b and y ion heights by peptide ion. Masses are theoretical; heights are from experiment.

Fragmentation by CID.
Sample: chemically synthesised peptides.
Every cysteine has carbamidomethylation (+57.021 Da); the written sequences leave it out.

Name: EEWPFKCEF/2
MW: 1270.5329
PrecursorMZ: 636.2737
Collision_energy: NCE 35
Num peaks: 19
259.092 80 b2
295.129 60 y2
409.198 90 b6++
414.191 310 y6++
445.172 170 b3
455.159 120 y3
489.213 110 b7++
507.231 310 y7++
542.225 30 b4
553.734 420 b8++
571.752 40 y8++
583.254 160 y4
689.293 40 b5
730.323 50 y5
817.388 50 b6
827.376 999 y6
977.419 50 b7
1013.455 100 y7
1106.461 170 b8

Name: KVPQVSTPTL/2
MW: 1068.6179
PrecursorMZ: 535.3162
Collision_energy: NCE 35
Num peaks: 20
228.171 220 b2
233.150 40 y2
276.679 30 b5++
325.223 80 b3
330.202 629 y3
370.719 100 b7++
419.245 50 b8++
431.250 260 y4
453.282 200 b4
469.769 250 b9++
518.282 529 y5
552.350 589 b5
617.350 210 y6
639.382 280 b6
740.430 689 b7
745.409 70 y7
837.483 30 b8
842.462 999 y8
938.531 170 b9
941.530 10 y9

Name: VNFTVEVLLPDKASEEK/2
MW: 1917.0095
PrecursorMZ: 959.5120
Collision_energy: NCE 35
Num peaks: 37
361.187 27 b3
462.235 27 b4
492.230 41 y4
508.767 55 y9++
561.303 68 b5
563.267 55 y5
565.309 27 y10++
678.382 14 b12++
679.364 27 y12++
690.346 96 b6
691.362 123 y6
713.901 82 b13++
728.898 55 y13++
757.417 96 b14++
779.422 82 y14++
789.414 123 b7
806.389 55 y7
821.938 68 b15++
852.956 150 y15++
886.459 219 b16++
902.498 219 b8
903.442 999 y8
909.978 82 y16++
1015.582 96 b9
1016.526 424 y9
1112.635 27 b10
1129.610 424 y10
1227.662 14 b11
1228.678 178 y11
1355.757 41 b12
1357.721 260 y12
1426.794 41 b13
1456.789 82 y13
1513.826 27 b14
1557.837 27 y14
1642.869 68 b15
1771.911 55 b16

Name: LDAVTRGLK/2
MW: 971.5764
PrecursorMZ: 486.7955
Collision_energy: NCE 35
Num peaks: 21
147.113 50 y1
229.118 130 b2
260.197 30 y2
287.687 10 y5++
300.155 100 b3
317.218 30 y3
328.690 10 b6++
337.221 20 y6++
357.201 30 b7++
372.740 999 y7++
399.224 80 b4
413.743 20 b8++
430.253 230 y8++
473.319 50 y4
574.367 230 y5
656.373 50 b6
673.436 110 y6
713.394 60 b7
744.473 180 y7
826.478 180 b8
859.500 50 y8

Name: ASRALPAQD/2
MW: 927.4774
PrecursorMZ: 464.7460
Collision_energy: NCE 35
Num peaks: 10
262.103 60 y2
315.178 10 b3
334.198 30 b7++
386.215 20 b4
398.227 999 b8++
430.193 589 y4
499.299 679 b5
596.352 20 b6
667.389 110 b7
795.447 20 b8

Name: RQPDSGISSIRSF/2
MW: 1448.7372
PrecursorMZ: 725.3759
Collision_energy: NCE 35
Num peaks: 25
253.118 20 y2
285.167 40 b2
377.696 10 b7++
409.219 20 y3
497.247 859 b4
521.270 20 b10++
522.303 30 y4
583.296 20 y11++
584.279 50 b5
599.320 330 b11++
609.336 60 y5
641.300 60 b6
642.836 210 b12++
647.325 40 y12++
696.367 70 y6
754.384 70 b7
809.452 10 y7
841.416 50 b8
866.473 30 y8
928.448 70 b9
953.505 999 y9
1041.532 110 b10
1068.532 30 y10
1165.585 210 y11
1293.643 90 y12

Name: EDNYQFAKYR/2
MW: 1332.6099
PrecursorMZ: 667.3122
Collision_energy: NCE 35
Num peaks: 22
245.077 100 b2
338.182 260 y2
342.695 50 y5++
359.120 60 b3
406.724 40 y6++
466.277 290 y3
488.256 220 y7++
522.183 130 b4
537.314 629 y4
545.277 999 y8++
580.256 200 b9++
602.791 470 y9++
650.242 909 b5
684.383 539 y5
797.310 250 b6
812.441 360 y6
868.347 110 b7
975.505 170 y7
996.442 30 b8
1089.548 90 y8
1159.505 40 b9
1204.575 20 y9

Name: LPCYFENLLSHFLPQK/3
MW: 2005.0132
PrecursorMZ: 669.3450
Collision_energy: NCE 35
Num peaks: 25
211.144 20 b2
371.175 61 b3
372.224 306 y3
385.221 82 y6++
428.737 102 y7++
485.308 184 y4
534.238 41 b4
541.821 20 y9++
598.843 61 y10++
632.377 999 y5
687.829 82 b11++
736.898 347 y12++
761.363 265 b12++
769.436 122 y6
810.349 61 b6
817.905 387 b13++
856.468 265 y7
898.445 755 y14++
924.392 102 b7
930.461 61 b15++
946.972 245 y15++
969.552 82 y8
1037.476 82 b8
1521.719 20 b12
1634.804 20 b13